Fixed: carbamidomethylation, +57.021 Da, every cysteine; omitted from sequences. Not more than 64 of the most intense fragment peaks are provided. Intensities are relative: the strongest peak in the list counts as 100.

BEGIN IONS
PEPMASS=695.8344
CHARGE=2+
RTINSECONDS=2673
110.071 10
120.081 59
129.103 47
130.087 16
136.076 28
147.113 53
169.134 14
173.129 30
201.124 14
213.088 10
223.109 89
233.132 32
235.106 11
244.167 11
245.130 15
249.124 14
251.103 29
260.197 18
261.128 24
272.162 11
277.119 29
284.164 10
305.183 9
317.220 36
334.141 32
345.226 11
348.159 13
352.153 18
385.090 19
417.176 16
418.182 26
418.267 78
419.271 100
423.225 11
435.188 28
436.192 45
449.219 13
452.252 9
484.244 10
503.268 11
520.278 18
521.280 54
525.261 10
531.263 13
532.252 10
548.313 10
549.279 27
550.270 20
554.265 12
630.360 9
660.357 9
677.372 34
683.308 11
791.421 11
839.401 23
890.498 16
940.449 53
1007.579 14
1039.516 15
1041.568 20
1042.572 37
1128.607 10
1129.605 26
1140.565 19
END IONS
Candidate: SYTVTGVEMFQ(deam)K
How sure: 98%
PTMs: deamidation on Q11; Mass error: +4.0 ppm; Matched intensity: 33%; Cleavages seen: 8 of 11; Observed mass: 1389.654 Da
Fragment assignments: 223.11 a2 | 120.08 immonium F | 147.11 y1 | 940.45 y8 | 129.10 y1-H2O | 334.14 b3-H2O | 251.10 b2 | 136.08 immonium Y | 839.40 y7 | 1140.57 y10 | 352.15 b3 | 130.09 y1-NH3 | 1039.52 y9 | 554.27 y4 | 423.23 y3 | 683.31 y5

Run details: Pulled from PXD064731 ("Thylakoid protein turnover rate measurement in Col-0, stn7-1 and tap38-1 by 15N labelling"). Derived from Arabidopsis thaliana. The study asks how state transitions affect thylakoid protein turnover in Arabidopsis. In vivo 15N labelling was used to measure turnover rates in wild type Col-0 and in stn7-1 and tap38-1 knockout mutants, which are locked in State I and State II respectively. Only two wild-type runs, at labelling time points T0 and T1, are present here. Sample details: strain: Col-0; genotype: wild type; treatment: 15N metabolic labelling. The enzyme used for digestion was trypsin. Instrument: Orbitrap Exploris 240 (fragmentation by HCD).